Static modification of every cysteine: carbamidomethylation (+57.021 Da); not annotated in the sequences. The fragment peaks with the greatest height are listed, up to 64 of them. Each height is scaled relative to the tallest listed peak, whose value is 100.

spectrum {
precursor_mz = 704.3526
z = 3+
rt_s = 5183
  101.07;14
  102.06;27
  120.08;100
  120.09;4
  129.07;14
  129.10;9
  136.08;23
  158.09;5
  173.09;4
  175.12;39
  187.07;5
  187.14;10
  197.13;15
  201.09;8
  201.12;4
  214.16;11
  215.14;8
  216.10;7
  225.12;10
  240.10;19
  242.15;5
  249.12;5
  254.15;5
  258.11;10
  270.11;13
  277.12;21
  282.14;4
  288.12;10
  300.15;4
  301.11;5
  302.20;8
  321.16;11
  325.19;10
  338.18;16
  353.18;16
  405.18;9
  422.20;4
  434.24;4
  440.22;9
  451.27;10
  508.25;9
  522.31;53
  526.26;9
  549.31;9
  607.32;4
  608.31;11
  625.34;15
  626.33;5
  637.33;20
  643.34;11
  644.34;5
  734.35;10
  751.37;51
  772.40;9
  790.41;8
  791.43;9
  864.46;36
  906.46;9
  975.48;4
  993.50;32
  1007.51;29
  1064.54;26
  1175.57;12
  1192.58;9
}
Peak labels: 175.12 (y1), 338.18 (y2), 451.27 (y3), 522.31 (y4), 637.33 (y5), 751.37 (y6), 864.46 (y7), 993.50 (y8), 1064.54 (y9), 242.15 (b2), 643.34 (b7), 790.41 (b8), 158.09 (y1-NH3), 321.16 (y2-NH3), 434.24 (y3-NH3), 734.35 (y6-NH3), 975.48 (y8-H2O), 1175.57 (y10-NH3), 225.12 (b2-NH3), 282.14 (b3-NH3), 353.18 (b4-NH3), 440.22 (b5-NH3), 526.26 (b6-H2O), 625.34 (b7-H2O), 772.40 (b8-H2O), 101.07 (a1), 214.16 (a2), 129.07 (internal GA), 173.09 (internal AE-CO), 187.07 (internal DA), 201.09 (internal AE), 240.10 (internal EQ-H2O), 249.12 (internal FE-CO), 258.11 (internal EQ), 277.12 (internal FE), 300.15 (internal DAL), 301.11 (internal NDA), 405.18 (internal FEQ), 102.06 (immonium E), 120.08 (immonium F), 136.08 (immonium Y)
ID: QLGASSVFEQAELNDALYR - 99%
Modifications: none
Molecular formula: C92H143N25O32
Calculated monoisotopic mass: 2110.0331 Da
Bond coverage: 12 of 18
Source protein: phosphoenolpyruvate carboxylase (ptpepc2, F1SXA2)
Position in protein: 268-286
Species: Phaeodactylum tricornutum

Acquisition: Species sampled: Phaeodactylum tricornutum. Recorded for this sample: strain: Pt1 CCMP2561; material: cells; time: 7 days. enzyme=trypsin. Data were collected with HCD fragmentation on Q Exactive HF.